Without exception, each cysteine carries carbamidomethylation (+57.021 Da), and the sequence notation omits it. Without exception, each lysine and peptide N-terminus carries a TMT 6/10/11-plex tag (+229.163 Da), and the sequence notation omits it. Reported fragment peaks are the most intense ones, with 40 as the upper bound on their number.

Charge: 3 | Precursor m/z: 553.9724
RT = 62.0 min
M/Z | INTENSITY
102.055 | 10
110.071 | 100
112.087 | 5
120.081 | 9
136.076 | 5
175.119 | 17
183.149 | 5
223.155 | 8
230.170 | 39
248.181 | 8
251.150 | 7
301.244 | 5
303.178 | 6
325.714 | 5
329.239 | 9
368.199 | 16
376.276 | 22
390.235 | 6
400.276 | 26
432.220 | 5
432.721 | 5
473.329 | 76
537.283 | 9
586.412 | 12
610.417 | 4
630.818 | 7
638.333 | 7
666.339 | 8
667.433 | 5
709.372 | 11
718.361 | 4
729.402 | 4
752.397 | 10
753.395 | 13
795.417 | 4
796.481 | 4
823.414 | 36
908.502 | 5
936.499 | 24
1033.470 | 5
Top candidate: VAPLGEEFREGAR
How sure: 0.99
Modifications: only the fixed ones; Chemical formula: C70[13C]4H119N20[15N]O22; Calculated mass: 1658.8943 Da; Share of listed intensity explained: 33%
Assigned peaks:
ion	m/z
y_1	175.119
y_3	303.178
y_4	432.220
y_6(2+)	368.199
y_7(2+)	432.721
y_11(2+)	630.818
y_12(2+)	666.339
b_1	329.239
b_2	400.276
b_4	610.417
b_5	667.433
b_6	796.481
y_6-NH3	718.361
y_9-NH3	1033.470
a_1	301.244
Imm-E	102.055
Imm-R-NH3	112.087
Imm-F	120.081
tag ion	230.170
Probably mixed in: YASSANLHLPK, charge 3, m/z 553.66; its peaks: y_1 376.276, y_2 473.329, y_3 586.412, b_4 638.333, b_5 709.372, b_6 823.414, b_7 936.499

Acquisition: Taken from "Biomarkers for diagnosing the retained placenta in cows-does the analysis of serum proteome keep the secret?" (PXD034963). This one is from Bos taurus. Recorded for this sample: material: serum; time: 12-24 h after calving; mixed groups: retained placenta and physiologic puerperium samples plus pooled internal standard. Cleaved with trypsin. Acquisition instrument: Q Exactive.